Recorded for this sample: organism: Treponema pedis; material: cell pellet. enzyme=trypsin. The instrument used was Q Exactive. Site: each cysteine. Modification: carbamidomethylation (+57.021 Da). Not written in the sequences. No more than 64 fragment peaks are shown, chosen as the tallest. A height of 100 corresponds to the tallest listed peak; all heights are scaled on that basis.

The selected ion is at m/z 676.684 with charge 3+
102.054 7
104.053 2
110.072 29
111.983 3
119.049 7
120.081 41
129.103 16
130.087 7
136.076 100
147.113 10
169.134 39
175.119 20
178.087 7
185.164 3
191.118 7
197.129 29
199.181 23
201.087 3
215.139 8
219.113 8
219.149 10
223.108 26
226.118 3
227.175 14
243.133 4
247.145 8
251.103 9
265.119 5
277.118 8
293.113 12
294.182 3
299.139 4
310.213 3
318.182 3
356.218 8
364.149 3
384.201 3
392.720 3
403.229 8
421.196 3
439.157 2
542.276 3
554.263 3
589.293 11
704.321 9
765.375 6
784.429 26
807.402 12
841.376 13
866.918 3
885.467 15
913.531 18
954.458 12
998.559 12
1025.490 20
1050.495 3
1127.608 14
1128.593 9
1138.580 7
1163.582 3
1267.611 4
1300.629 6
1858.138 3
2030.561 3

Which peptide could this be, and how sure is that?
{"VPVITSMHIENPGVEMFK": 0.99}

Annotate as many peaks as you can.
[(120.081, "immonium F"), (169.134, "a(2)+"), (110.072, "immonium H"), (197.129, "b(2)+"), (129.103, "y(1)-H2O+"), (807.402, "y(7)+"), (147.113, "y(1)+"), (102.054, "immonium E"), (130.087, "y(1)-NH3+"), (1300.629, "y(11)+"), (554.263, "y(4)+"), (1163.582, "y(10)+"), (310.213, "int PVI"), (866.918, "y(15)++"), (294.182, "y(2)+"), (1050.495, "y(9)+"), (104.053, "immonium M")]
Probably co-isolated: YSYEAFELALHDADVER, charge 3, m/z 676.65; its peaks: y(1)+ 175.119, b(2)+ 251.103, y(3)+ 403.229, y(5)+ 589.293, y(6)+ 704.321, y(7)+ 841.376, y(10)+ 1138.580